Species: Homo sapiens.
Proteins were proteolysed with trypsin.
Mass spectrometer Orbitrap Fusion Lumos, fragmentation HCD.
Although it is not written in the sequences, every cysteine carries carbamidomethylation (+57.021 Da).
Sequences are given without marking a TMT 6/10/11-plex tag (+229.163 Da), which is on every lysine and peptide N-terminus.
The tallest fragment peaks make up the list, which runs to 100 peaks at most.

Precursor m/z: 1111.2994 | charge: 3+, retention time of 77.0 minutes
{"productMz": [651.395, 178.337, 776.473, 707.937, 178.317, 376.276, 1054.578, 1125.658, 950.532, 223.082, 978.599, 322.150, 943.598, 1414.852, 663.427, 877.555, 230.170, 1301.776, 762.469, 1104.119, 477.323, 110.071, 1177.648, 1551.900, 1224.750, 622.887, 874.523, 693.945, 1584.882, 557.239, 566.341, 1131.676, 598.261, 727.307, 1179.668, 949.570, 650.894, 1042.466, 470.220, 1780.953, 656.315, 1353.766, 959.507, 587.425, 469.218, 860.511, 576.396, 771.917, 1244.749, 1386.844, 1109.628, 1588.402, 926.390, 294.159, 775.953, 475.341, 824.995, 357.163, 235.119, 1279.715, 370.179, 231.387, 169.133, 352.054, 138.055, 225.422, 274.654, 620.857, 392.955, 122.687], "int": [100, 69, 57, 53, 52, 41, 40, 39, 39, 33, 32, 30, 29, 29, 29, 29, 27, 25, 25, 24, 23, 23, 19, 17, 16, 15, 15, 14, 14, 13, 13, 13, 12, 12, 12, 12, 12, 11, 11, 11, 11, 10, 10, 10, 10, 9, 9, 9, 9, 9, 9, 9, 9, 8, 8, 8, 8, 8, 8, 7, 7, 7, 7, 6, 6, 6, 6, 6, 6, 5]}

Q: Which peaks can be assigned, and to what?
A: 376.28 = y1 +K, 477.32 = y2 +T, 576.40 = y3 +V, 663.43 = y4 +S, 877.56 = y6 +TL, 978.60 = y7 +T, 1125.66 = y8 +F, 1224.75 = y9 +V, 1353.77 = y10 +E, 1780.95 = y14, 959.51 = y15 2+ +H, 587.43 = b1 +K, 943.60 = b4 +QLD, 1131.68 = b6 +ST, 566.34 = b6 2+, 1244.75 = b7 +I, 622.89 = b7 2+, 1301.78 = b8 +G, 651.40 = b8 2+, 1414.85 = b9 +I, 707.94 = b9 2+, 1551.90 = b10 +H, 776.47 = b10 2+, 825.00 = b11 2+ +P, 874.52 = b12 2+ +V, 1054.58 = b15 2+ +CAE, 1104.12 = b16 2+ +V, 1177.65 = b17 2+ +F, 950.53 = y15-H2O 2+, 235.12 = internal-HP, 557.24 = internal-PVCAE, 110.07 = imm. H, 230.17 = cleaved tag

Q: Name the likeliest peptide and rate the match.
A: {"KQLDSTIGIHPVCAEVFTTLSVTK": "confident"}

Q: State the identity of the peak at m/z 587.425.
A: m/z 587.425 is labelled b1, which refers to the first residue (K), charge 1+.